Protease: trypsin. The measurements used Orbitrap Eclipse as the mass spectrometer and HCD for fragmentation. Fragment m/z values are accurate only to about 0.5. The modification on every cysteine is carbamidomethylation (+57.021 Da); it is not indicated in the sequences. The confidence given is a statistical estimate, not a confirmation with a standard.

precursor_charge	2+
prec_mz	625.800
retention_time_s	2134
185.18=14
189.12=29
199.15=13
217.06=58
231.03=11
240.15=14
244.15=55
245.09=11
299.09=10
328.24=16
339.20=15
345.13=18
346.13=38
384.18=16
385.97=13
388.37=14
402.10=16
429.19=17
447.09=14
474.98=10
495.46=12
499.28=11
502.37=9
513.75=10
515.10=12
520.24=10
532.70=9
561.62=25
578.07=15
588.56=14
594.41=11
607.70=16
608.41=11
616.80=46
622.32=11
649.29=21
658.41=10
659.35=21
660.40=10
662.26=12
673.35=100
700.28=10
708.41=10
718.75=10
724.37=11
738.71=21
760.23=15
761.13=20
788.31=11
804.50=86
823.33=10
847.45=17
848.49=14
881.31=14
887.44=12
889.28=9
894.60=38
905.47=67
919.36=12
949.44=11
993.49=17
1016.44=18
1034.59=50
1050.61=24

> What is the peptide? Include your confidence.
1. TDETMGTLGTPK - almost certain, 99%

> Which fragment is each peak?
189.12 a_2, 199.15 b_2-H2O, 217.06 b_2, 244.15 y_2, 345.13 y_3, 346.13 b_3, 384.18 y_4-H2O, 402.10 y_4, 429.19 b_4-H2O, 447.09 b_4, 578.07 b_5, 616.80 precursor-H2O(2+), 673.35 y_7, 804.50 y_8, 887.44 y_9-H2O, 905.47 y_9, 1034.59 y_10

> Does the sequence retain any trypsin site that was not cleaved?
No site was missed.

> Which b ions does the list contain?
b2, b3, b4 and b5.

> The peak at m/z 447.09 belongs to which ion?
The peak at m/z 447.09 is the ion b_4, which here means the first 4 residues (TDET), charge 1+.

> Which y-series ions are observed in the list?
y2, y3, y4, y7, y8, y9 and y10.